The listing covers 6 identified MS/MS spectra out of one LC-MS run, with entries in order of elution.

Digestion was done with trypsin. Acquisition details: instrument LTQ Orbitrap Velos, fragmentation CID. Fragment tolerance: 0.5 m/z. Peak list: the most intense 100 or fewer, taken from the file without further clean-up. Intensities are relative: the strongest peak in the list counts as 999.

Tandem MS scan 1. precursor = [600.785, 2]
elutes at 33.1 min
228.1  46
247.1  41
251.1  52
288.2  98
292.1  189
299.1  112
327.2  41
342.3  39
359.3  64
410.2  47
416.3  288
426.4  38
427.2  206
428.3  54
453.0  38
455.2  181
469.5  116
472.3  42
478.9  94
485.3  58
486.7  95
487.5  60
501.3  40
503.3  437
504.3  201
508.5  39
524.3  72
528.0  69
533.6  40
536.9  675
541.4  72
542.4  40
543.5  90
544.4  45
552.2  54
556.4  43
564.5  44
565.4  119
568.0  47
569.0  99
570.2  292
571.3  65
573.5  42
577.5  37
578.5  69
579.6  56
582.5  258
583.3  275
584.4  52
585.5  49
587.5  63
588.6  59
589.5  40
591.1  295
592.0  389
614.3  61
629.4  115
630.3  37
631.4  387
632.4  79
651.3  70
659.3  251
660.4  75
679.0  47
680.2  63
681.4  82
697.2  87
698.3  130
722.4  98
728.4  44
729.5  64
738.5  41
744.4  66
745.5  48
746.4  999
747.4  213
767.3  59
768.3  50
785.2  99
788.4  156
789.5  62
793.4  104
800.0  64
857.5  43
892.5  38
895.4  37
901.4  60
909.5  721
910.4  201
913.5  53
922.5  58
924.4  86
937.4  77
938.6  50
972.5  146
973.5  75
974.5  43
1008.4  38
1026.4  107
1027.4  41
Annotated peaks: 288.2 (y2) | 359.3 (y3) | 416.3 (y4) | 503.3 (y5) | 631.4 (y6) | 746.4 (y7) | 909.5 (y8) | 536.9 (y9^2+) | 565.4 (y10^2+) | 292.1 (b3) | 455.2 (b4) | 570.2 (b5) | 698.3 (b6) | 785.2 (b7) | 1026.4 (b10) | 485.3 (y5-18) | 614.3 (y6-17) | 728.4 (y7-18) | 892.5 (y8-17) | 552.2 (b5-18) | 680.2 (b6-18) | 681.4 (b6-17) | 767.3 (b7-18) | 895.4 (b9-18) | 1008.4 (b10-18) | 427.2 (a4) | 592.0 (parent-18^2+) | 571.3 (b5 13C) | 632.4 (y6 13C) | 747.4 (y7 13C) | 910.4 (y8 13C) | 1027.4 (b10 13C)
Putative peptide: AGYYDQSGALR (99%)

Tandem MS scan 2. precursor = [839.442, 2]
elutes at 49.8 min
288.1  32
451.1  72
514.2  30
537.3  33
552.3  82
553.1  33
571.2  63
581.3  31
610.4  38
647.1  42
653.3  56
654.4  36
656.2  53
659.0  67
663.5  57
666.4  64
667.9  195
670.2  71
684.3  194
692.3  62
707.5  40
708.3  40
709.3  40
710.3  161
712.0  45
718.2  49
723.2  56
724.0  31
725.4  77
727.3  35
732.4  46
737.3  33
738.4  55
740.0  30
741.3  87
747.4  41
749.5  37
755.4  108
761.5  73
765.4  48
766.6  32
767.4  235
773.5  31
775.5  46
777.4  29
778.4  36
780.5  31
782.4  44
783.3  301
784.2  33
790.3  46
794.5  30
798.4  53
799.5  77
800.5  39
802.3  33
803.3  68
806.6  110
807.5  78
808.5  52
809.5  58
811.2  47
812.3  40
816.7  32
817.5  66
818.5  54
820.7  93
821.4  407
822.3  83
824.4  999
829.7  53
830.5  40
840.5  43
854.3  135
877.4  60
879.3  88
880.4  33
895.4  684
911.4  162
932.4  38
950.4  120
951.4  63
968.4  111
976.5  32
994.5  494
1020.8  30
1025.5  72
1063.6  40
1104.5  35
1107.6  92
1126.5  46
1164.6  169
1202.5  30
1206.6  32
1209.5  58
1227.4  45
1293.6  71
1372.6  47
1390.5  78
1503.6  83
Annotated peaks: 288.1 (y2) | 552.3 (y4) | 653.3 (y5) | 710.3 (y6) | 767.4 (y7) | 824.4 (y8) | 895.4 (y9) | 994.5 (y10) | 1107.6 (y11) | 1164.6 (y12) | 1293.6 (y13) | 514.2 (b5) | 571.2 (b6) | 684.3 (b7) | 783.3 (b8) | 911.4 (b10) | 968.4 (b11) | 1025.5 (b12) | 1126.5 (b13) | 1390.5 (b15) | 1503.6 (b16) | 692.3 (y6-18) | 877.4 (y9-18) | 976.5 (y10-18) | 765.4 (b8-18) | 950.4 (b11-18) | 1209.5 (b14-18) | 1372.6 (b15-18) | 656.2 (a7) | 755.4 (a8) | 784.2 (b8 13C) | 951.4 (b11-18 13C)
Putative peptide: AAIEEGIVAGGGTTYIR (99%)

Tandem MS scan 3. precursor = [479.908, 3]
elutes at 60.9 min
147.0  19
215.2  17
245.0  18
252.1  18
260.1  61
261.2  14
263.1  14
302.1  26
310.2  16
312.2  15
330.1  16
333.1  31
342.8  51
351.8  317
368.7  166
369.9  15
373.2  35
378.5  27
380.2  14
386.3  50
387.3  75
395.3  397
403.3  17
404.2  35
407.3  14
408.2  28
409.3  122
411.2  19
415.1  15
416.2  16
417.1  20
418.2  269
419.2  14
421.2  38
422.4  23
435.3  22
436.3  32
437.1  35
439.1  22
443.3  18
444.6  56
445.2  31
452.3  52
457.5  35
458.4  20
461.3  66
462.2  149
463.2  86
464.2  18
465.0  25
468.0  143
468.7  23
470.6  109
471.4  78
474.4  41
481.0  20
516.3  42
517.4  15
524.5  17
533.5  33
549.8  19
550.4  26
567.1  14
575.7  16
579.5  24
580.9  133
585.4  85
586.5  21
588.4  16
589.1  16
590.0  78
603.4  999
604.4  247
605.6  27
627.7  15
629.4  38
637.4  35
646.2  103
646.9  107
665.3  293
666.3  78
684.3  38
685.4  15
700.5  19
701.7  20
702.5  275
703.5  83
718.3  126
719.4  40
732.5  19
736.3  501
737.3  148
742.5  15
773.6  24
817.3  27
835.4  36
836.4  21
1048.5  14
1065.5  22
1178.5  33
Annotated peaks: 260.1 (y2) | 373.2 (y3) | 474.4 (y4) | 603.4 (y5) | 702.5 (y6) | 351.8 (y6^2+) | 773.6 (y7) | 387.3 (y7^2+) | 421.2 (b4) | 550.4 (b5) | 665.3 (b6) | 333.1 (b6^2+) | 736.3 (b7) | 368.7 (b7^2+) | 835.4 (b8) | 418.2 (b8^2+) | 1065.5 (b10) | 533.5 (b10^2+) | 1178.5 (b11) | 590.0 (b11^2+) | 585.4 (y5-18) | 718.3 (b7-18) | 817.3 (b8-18) | 409.3 (b8-18^2+) | 580.9 (b11-18^2+) | 646.2 (y12^2+ or b12^2+) | 586.5 (y5-18 13C) | 604.4 (y5 13C) | 666.3 (b6 13C) | 703.5 (y6 13C) | 719.4 (b7-18 13C) | 737.3 (b7 13C) | 836.4 (b8 13C)
Putative peptide: FDGTEDAVETIIK (99%)

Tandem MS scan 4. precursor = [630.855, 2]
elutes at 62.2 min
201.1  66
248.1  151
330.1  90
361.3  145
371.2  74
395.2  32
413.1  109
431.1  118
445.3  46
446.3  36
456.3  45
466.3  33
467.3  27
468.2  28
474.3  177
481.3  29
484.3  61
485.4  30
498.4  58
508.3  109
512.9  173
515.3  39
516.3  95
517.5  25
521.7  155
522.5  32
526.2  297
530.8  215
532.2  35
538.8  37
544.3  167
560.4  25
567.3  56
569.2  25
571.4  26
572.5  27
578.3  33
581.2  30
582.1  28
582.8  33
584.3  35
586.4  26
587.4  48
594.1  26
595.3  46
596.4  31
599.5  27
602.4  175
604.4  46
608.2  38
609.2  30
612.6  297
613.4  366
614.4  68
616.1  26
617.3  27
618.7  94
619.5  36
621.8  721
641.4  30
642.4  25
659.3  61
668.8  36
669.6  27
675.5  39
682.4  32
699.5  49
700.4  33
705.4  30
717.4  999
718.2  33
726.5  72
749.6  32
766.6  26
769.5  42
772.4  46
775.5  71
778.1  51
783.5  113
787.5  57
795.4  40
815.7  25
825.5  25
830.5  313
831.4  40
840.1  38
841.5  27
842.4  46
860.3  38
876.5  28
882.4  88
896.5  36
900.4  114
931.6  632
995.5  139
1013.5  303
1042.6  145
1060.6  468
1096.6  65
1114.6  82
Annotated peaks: 248.1 (y2) | 361.3 (y3) | 474.3 (y4) | 602.4 (y5) | 717.4 (y6) | 830.5 (y7) | 931.6 (y8) | 1060.6 (y9) | 530.8 (y9^2+) | 201.1 (b2) | 330.1 (b3) | 431.1 (b4) | 544.3 (b5) | 659.3 (b6) | 787.5 (b7) | 900.4 (b8) | 1013.5 (b9) | 1114.6 (b10) | 456.3 (y4-18) | 584.3 (y5-18) | 699.5 (y6-18) | 1042.6 (y9-18) | 413.1 (b4-18) | 526.2 (b5-18) | 641.4 (b6-18) | 769.5 (b7-18) | 882.4 (b8-18) | 995.5 (b9-18) | 1096.6 (b10-18) | 516.3 (a5) | 621.8 (parent-18^2+) | 831.4 (y7 13C)
Putative peptide: SLETIDQILTK (99%)

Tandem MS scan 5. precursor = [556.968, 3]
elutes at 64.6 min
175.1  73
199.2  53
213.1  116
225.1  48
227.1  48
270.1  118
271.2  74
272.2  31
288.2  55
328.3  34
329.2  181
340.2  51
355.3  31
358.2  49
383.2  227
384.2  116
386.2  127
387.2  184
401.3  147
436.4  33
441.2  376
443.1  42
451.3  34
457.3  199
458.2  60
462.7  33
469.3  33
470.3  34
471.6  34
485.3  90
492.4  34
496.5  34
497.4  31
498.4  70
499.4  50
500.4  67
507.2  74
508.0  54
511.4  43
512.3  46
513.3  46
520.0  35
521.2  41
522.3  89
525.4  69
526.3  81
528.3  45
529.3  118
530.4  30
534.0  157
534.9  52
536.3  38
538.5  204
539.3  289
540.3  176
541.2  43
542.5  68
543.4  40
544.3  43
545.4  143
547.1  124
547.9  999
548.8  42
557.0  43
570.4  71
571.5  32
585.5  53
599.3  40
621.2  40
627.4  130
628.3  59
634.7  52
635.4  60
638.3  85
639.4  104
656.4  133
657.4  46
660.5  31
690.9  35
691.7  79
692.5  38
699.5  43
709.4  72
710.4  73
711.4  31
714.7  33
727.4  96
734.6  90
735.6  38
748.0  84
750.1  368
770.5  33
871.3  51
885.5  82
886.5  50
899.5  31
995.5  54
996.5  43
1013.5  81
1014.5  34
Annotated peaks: 288.2 (y2) | 401.3 (y3) | 500.4 (y4) | 770.5 (y7) | 885.5 (y8) | 727.4 (b7) | 899.5 (b9) | 1013.5 (b10) | 748.0 (b15^2+) | 270.1 (y2-18) | 539.3 (y5-18) | 526.3 (b5-17) | 638.3 (b6-18) | 441.2 (b9-18^2+) | 547.9 (b11-18^2+) | 329.2 (a3 or y6^2+) | 639.4 (b6-17 or y6-17) | 656.4 (y6 or b6) | 886.5 (y8 13C) | 1014.5 (b10 13C)
Putative peptide: QLDEGLAGDNVGVLLR (99%)

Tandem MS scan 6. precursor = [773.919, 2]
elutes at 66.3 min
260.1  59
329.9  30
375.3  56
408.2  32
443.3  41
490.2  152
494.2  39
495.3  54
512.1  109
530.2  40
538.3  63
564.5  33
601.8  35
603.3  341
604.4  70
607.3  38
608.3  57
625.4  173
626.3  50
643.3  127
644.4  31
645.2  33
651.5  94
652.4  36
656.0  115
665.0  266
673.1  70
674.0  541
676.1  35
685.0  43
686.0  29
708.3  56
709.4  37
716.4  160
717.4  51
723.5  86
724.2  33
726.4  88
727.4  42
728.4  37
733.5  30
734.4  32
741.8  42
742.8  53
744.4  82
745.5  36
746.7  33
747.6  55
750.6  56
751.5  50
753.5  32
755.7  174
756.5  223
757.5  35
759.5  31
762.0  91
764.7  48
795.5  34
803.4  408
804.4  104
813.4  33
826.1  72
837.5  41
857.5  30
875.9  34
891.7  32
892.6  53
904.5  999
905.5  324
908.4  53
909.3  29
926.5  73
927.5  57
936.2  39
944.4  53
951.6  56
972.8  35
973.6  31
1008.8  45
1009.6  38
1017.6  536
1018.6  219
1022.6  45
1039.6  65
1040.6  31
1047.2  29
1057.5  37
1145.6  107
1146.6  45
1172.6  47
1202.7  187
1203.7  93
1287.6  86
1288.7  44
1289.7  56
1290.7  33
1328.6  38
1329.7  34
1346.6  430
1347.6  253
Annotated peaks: 260.1 (y2) | 375.3 (y3) | 490.2 (y4) | 603.3 (y5) | 716.4 (y6) | 803.4 (y7) | 904.5 (y8) | 1017.6 (y9) | 1145.6 (y10) | 1202.7 (y11) | 1289.7 (y12) | 1346.6 (y13) | 674.0 (y13^2+) | 723.5 (y14^2+) | 530.2 (b6) | 643.3 (b7) | 744.4 (b8) | 944.4 (b10) | 1057.5 (b11) | 1172.6 (b12) | 1287.6 (b13) | 665.0 (y13-18^2+) | 512.1 (b6-18) | 625.4 (b7-18) | 726.4 (b8-18) | 813.4 (b9-18) | 926.5 (b10-18) | 1039.6 (b11-18) | 604.4 (y5 13C) | 644.4 (b7 13C) | 717.4 (y6 13C) | 745.5 (b8 13C) | 804.4 (y7 13C) | 905.5 (y8 13C) | 1018.6 (y9 13C) | 1146.6 (y10 13C) | 1203.7 (y11 13C) | 1288.7 (b13 13C) | 1290.7 (y12 13C) | 1347.6 (y13 13C)
Putative peptide: TVGSGQITSILDDIK (99%)